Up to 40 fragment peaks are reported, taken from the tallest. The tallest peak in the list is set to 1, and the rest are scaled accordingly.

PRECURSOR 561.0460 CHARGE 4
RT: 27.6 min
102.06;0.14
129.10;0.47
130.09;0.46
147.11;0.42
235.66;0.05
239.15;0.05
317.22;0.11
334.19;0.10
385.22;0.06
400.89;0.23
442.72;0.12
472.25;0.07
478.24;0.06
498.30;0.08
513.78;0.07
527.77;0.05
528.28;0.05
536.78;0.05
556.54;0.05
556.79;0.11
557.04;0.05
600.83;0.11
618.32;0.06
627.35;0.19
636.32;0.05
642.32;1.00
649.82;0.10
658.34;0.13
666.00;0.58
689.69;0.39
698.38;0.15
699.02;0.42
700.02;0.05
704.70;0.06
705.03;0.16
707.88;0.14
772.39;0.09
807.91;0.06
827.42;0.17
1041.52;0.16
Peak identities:
- y1 +K, 147.11
- y3 +AV, 317.22
- y9+++, 334.19
- y11++ +AE, 600.83
- y11+++, 400.89
- y12++ +D, 658.34
- y13++ +V, 707.88
- y13+++, 472.25
- y14++ +E, 772.39
- y15++ +A, 807.91
- b3 +VRE, 385.22
- b4 +L, 498.30
- b5 +E, 627.35
- b6 +A, 698.38
- b7 +E, 827.42
- b9 +VD, 1041.52
- b17+++, 642.32
- b18+++ +A, 666.00
- b19+++ +V, 699.02
- y1-H2O, 129.10
- y1-NH3, 130.09
- b2-NH3, 239.15
- precursor-H2O++++, 556.54
- int(RELE), 528.28
- immonium E, 102.06
- precursor-H2O++++ iso1, 556.79
- precursor-H2O++++ iso2, 557.04
What it could be:
1) VRELEAEVDAEQRRGADAVK (secure, 99%)
Elemental formula: C92H157N31O34
Calculated monoisotopic mass: 2240.1509 Da
Precursor mass error: +1.8 ppm
Explained intensity: 82%
Backbone bonds with an ion: 11 of 19
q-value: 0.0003
Observed mass: 2240.155 Da
Order not fixed by the main ion series: V1-E3, A10-E11, Q12-D17

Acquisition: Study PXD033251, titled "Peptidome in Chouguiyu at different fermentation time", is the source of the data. The sample is from Siniperca chuatsi. The sample: material: fermented fish (Chouguiyu); treatment: spontaneous fermentation; time: 8 days fermentation; extract: peptide extract (0.01 M HCl, ethanol deproteinised). Enzyme field: none; sample not digested. MS2 spectra: HCD, acquired on Q Exactive HF.